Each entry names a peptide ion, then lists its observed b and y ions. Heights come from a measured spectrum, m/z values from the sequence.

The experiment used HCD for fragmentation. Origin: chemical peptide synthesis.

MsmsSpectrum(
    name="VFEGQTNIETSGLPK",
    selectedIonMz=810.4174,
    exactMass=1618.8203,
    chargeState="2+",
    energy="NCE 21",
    mz=np.array([147.113, 244.166, 247.144, 357.250, 376.187, 414.271, 433.208, 501.303, 561.267, 594.317, 602.351, 622.828, 662.314, 687.349, 731.393, 760.883, 776.357, 844.477, 889.441, 958.520, 1018.484, 1059.568, 1119.532, 1187.627, 1206.564, 1244.648, 1263.585, 1373.691, 1376.669]),
    relInt=np.array([2.6, 100.0, 59.6, 6.7, 36.0, 13.7, 8.3, 14.6, 27.7, 4.0, 25.2, 6.6, 14.3, 87.1, 59.0, 38.0, 7.8, 26.6, 20.3, 44.9, 10.2, 73.7, 5.5, 15.4, 3.3, 68.8, 5.5, 43.6, 37.5]),
    assignment=["y1", "y2", "b2", "y3", "b3", "y4", "b4", "y5", "b5", "y11++", "y6", "y12++", "b6", "y13++", "y7", "y14++", "b7", "y8", "b8", "y9", "b9", "y10", "b10", "y11", "b11", "y12", "b12", "y13", "b13"]
)

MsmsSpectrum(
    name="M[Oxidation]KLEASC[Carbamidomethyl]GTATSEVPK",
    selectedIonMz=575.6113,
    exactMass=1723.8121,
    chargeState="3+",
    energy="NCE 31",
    mz=np.array([147.113, 195.114, 244.166, 276.138, 280.158, 295.154, 338.670, 343.234, 389.222, 416.724, 418.686, 447.196, 472.277, 497.720, 518.264, 525.250, 559.309, 589.301, 660.356, 668.806, 676.333, 731.393, 832.441, 836.364, 889.463, 893.386, 994.433, 1049.493, 1065.470]),
    relInt=np.array([20.7, 1.4, 100.0, 12.3, 1.9, 2.7, 4.8, 11.9, 13.2, 1.5, 2.5, 3.6, 5.1, 5.1, 12.1, 1.8, 25.1, 20.5, 56.6, 1.6, 19.3, 38.9, 11.3, 6.2, 24.1, 7.5, 2.9, 2.2, 1.9]),
    assignment=["y1", "b3++", "y2", "b2", "y5++", "b5++", "b6++", "y3", "b3", "y8++", "b7++", "b8++", "y4", "b9++", "b4", "y10++", "y5", "b5", "y6", "y13++", "b6", "y7", "y8", "b7", "y9", "b8", "b9", "y10", "b10"]
)

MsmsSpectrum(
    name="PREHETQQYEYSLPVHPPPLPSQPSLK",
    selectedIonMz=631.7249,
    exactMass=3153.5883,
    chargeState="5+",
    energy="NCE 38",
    mz=np.array([147.113, 254.161, 260.197, 325.156, 347.229, 375.680, 378.716, 383.204, 439.709, 444.282, 503.739, 520.263, 532.311, 585.270, 649.305, 649.792, 659.372, 665.650, 731.323, 750.353, 756.425, 774.839, 831.381, 878.411, 929.442, 1160.667]),
    relInt=np.array([72.9, 12.2, 24.6, 7.3, 28.0, 12.6, 26.7, 6.3, 45.2, 97.5, 100.0, 21.1, 11.3, 32.5, 19.1, 38.3, 26.6, 8.6, 8.1, 10.6, 73.8, 17.1, 10.9, 27.3, 12.3, 18.2]),
    assignment=["y1", "b2", "y2", "b5++", "y3", "b6++", "y7++", "b3", "b7++", "y4", "b8++", "b4", "y10++", "b9++", "b5", "b10++", "y6", "b16+++", "b11++", "b6", "y7", "b12++", "b13++", "b7", "b15++", "y11"]
)

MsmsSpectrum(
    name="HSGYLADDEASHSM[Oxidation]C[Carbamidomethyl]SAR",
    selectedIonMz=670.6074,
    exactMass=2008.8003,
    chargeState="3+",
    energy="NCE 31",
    mz=np.array([175.119, 225.098, 333.188, 432.676, 445.183, 476.192, 493.219, 511.711, 558.267, 629.304, 633.746, 640.254, 726.778, 727.286, 783.320, 864.851, 893.362, 936.878, 951.377, 988.401, 1022.414, 1059.438, 1452.548]),
    relInt=np.array([18.6, 100.0, 9.8, 26.3, 20.1, 25.0, 12.5, 14.7, 20.5, 13.9, 22.6, 16.1, 25.5, 51.5, 14.2, 15.2, 39.2, 41.1, 21.3, 18.9, 11.9, 15.6, 13.8]),
    assignment=["y1", "b2", "y3", "y7++", "b4", "y8++", "y4", "y9++", "b5", "b6", "y11++", "y5", "y13++", "y6", "y14++", "y15++", "y16++", "y17++", "y8", "b9", "y9", "b10", "y13"]
)